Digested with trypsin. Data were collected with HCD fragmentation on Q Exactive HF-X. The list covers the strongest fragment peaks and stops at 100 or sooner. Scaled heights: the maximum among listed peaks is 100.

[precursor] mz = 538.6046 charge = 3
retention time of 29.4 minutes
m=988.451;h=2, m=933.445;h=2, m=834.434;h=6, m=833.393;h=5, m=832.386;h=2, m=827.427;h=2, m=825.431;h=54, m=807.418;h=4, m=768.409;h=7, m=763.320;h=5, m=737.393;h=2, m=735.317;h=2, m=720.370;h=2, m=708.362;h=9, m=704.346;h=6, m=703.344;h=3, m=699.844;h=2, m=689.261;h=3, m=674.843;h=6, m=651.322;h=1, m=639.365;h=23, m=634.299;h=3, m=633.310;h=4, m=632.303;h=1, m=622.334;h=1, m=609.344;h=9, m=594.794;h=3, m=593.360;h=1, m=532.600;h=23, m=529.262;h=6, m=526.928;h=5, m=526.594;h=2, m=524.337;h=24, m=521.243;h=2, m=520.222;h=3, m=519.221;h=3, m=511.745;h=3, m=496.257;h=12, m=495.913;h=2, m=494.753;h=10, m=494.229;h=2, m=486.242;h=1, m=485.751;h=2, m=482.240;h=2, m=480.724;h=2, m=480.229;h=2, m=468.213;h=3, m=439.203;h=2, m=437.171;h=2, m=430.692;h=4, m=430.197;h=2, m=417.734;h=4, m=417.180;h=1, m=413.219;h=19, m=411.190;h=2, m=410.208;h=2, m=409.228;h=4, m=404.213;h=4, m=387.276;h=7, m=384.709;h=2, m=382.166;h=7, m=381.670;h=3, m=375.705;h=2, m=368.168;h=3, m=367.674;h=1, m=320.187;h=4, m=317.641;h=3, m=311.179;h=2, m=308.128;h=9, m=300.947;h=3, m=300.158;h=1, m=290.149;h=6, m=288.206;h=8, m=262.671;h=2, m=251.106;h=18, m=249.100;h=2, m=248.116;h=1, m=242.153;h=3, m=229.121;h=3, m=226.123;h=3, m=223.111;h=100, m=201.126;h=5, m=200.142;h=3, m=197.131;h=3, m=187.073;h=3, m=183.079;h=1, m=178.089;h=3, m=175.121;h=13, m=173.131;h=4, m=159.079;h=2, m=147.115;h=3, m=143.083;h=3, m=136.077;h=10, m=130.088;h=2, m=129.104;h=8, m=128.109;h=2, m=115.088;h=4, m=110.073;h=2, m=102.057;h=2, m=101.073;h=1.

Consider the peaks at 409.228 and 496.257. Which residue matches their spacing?
Here the gap is 87.029, a match for serine (S) with its residue mass of 87.032.

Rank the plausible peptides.
- QHDRNEPQLSAYR - 99%

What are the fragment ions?
175.121	y1
409.228	y3
496.257	y4
609.344	y5
737.393	y6
417.734	y7^2
674.843	y11^2
495.913	y12^3
439.203	b7^2
720.370	y6-17
248.116	b2-18
249.100	b2-17
520.222	b4-17
317.641	b5-17^2
763.320	b6-17
381.670	b6-18^2
382.166	b6-17^2
430.197	b7-18^2
430.692	b7-17^2
988.451	b8-17
494.229	b8-18^2
101.073	a1
532.600	precursor-18^3
102.057	Imm-E
110.073	Imm-H
136.077	Imm-Y